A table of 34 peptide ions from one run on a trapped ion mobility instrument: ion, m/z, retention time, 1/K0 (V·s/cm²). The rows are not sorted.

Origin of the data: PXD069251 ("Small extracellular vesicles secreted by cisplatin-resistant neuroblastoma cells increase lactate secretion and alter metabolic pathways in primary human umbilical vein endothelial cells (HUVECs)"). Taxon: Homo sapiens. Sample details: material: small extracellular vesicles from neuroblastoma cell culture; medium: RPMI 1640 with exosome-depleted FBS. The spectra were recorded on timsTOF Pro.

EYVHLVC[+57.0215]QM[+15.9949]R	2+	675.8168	16.8	0.950
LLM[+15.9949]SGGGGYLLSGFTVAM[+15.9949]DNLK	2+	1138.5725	48.5	1.237
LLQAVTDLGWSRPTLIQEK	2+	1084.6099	41.9	1.288
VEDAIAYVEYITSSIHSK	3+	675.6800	51.1	0.951
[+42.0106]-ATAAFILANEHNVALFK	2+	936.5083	44.8	1.214
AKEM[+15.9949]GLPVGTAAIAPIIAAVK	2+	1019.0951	46.1	1.229
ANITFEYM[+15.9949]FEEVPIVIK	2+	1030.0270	51.6	1.201
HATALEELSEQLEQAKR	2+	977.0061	33.6	1.176
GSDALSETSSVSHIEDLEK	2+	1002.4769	29.9	1.208
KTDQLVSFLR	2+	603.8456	29.8	0.915
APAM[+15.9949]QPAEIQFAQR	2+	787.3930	23.8	1.021
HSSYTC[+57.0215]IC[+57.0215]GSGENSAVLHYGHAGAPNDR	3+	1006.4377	19.8	1.050
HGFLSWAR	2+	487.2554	26.1	0.832
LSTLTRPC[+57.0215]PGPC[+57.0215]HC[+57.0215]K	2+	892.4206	11.7	1.111
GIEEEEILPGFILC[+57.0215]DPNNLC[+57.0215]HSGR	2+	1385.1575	48.5	1.330
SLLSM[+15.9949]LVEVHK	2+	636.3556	36.6	0.951
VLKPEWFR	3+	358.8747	26.7	0.732
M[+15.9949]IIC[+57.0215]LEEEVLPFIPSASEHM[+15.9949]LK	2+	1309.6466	50.9	1.348
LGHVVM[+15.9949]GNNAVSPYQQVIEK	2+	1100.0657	25.8	1.213
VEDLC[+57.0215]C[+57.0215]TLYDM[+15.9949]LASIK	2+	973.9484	49.5	1.151
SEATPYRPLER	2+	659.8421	14.6	0.942
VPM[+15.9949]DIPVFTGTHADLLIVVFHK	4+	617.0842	50.3	0.898
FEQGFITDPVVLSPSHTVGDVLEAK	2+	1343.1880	47.3	1.355
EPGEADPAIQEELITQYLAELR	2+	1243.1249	57.3	1.284
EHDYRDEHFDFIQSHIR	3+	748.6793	24.9	0.963
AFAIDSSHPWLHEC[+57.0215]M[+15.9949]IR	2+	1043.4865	30.6	1.228
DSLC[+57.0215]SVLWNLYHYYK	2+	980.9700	54.3	1.230
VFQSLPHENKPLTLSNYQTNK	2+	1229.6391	25.7	1.247
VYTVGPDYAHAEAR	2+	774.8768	18.5	1.035
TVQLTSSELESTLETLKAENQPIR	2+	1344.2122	45.1	1.387
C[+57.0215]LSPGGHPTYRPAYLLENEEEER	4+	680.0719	27.2	0.962
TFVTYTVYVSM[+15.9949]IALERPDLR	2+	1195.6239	49.7	1.379
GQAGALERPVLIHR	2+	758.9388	18.3	1.071
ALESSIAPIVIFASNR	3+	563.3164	49.0	0.878